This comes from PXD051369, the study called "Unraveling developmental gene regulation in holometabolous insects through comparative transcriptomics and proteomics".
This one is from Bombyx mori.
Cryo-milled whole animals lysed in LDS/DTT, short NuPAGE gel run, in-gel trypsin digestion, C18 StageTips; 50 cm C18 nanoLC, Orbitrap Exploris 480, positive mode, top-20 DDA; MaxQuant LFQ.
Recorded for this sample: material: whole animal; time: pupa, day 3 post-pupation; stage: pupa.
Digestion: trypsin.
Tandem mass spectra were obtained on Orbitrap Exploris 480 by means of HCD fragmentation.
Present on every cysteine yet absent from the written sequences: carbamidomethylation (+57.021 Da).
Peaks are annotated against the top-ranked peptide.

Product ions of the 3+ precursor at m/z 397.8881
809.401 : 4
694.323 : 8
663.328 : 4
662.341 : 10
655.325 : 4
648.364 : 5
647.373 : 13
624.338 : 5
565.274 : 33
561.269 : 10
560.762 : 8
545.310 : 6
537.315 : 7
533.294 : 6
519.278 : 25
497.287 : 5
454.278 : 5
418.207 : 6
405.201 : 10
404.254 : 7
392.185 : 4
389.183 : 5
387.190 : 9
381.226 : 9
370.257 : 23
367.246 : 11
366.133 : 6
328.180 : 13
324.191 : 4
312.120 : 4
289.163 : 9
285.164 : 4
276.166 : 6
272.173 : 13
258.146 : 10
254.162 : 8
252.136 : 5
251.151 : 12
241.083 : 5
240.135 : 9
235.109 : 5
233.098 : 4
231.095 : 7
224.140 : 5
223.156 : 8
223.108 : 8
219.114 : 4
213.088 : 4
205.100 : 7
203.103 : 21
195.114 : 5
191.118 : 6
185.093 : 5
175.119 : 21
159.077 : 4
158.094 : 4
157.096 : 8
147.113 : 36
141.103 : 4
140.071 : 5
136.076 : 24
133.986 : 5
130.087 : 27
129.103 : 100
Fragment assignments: y1 = 147.113; y5 = 624.338; b2 = 254.162; b3 = 367.246; b4 = 454.278; b6 2+ = 328.180; y1-H2O = 129.103; y1-NH3 = 130.087; b3-H2O 2+ = 175.119
Assignment: RPLSNSDFKK
Est. probability: 0.99
Elemental formula: C52H86N16O16
Observed mass: 1190.642 Da